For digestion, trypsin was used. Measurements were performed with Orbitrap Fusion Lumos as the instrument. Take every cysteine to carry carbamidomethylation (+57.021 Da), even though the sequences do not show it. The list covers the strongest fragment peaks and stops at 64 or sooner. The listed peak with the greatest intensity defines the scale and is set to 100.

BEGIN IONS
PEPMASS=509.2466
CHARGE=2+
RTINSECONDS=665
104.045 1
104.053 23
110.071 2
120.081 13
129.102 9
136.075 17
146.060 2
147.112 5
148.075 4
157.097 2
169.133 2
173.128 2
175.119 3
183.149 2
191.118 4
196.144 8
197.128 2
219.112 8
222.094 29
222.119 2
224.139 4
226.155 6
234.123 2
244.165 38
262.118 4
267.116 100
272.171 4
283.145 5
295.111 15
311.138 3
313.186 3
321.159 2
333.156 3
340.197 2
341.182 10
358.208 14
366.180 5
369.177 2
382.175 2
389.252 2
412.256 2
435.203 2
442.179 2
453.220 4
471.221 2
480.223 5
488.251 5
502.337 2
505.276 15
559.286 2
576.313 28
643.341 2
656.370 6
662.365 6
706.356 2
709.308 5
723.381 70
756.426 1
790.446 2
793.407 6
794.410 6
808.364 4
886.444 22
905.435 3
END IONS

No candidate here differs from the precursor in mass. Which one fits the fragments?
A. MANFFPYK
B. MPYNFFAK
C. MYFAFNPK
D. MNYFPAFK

C
b and y ions matched to peaks: 2 for A, 2 for B, 9 for C and 2 for D.

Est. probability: 0.99
Marked peaks: [(104.05, "immonium M"), (120.08, "immonium F"), (129.10, "y1-H2O"), (136.08, "immonium Y"), (147.11, "y1"), (191.12, "int. FA-CO"), (219.11, "int. FA"), (226.16, "y2-H2O"), (234.12, "int. FN-CO"), (244.17, "y2"), (262.12, "int. FN"), (267.12, "a2"), (283.15, "int. YF-CO"), (295.11, "b2"), (311.14, "int. YF"), (333.16, "int. AFN"), (340.20, "y3-H2O"), (341.18, "y3-NH3"), (358.21, "y3"), (366.18, "int. FAF"), (382.18, "int. YFA"), (442.18, "b3"), (480.22, "int. FAFN"), (488.25, "y4-NH3"), (505.28, "y4"), (559.29, "y5-NH3"), (576.31, "y5"), (706.36, "y6-NH3"), (723.38, "y6"), (886.44, "y7")]